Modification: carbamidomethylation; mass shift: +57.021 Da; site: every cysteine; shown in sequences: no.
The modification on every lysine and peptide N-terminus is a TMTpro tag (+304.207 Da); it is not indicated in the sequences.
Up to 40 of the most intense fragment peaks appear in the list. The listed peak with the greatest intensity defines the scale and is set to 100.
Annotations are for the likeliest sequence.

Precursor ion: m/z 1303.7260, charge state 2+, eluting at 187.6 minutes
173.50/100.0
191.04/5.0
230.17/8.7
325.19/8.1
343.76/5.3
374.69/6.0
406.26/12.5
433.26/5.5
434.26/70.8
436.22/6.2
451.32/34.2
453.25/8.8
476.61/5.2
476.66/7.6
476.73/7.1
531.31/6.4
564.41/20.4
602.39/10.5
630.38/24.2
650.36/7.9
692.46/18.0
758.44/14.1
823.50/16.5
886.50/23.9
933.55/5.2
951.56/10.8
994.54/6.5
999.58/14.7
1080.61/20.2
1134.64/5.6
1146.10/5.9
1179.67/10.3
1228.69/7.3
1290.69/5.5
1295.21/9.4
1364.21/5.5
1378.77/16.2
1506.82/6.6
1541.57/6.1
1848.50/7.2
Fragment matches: [(451.32, "y1 +K"), (564.41, "y2 +L"), (692.46, "y3 +Q"), (823.50, "y4 +M"), (951.56, "y5 +Q"), (1080.61, "y6 +E"), (1179.67, "y7 +V"), (1378.77, "y9 +AQ"), (1506.82, "y10 +Q"), (434.26, "b1 +E"), (531.31, "b2 +P"), (630.38, "b3 +V"), (758.44, "b4 +Q"), (886.50, "b5 +Q"), (999.58, "b6 +L"), (1228.69, "b8 +TQ"), (406.26, "a1"), (602.39, "a3"), (1295.21, "p-NH3 2+"), (325.19, "internal PVQ"), (453.25, "internal PVQQ")]
Top hit: EPVQQLTQAQVEQMQLK
Probability correct: 99%
Precursor error: -0.8 ppm; Cleavages seen: 15 of 16; Protein match: Spermidine synthase (Srm, Q64674); Position in protein: 261-277; Species: Mus musculus; Stretches of unproven order: A9-Q10

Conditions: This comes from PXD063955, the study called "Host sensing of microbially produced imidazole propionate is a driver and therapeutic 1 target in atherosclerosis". Organism: Mus musculus. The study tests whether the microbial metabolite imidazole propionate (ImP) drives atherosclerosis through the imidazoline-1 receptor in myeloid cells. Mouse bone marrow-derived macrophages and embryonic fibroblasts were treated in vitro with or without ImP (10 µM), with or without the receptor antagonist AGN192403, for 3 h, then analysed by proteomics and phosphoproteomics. Proteolytic enzyme: trypsin. Tandem mass spectra were obtained on Orbitrap Fusion by means of HCD fragmentation.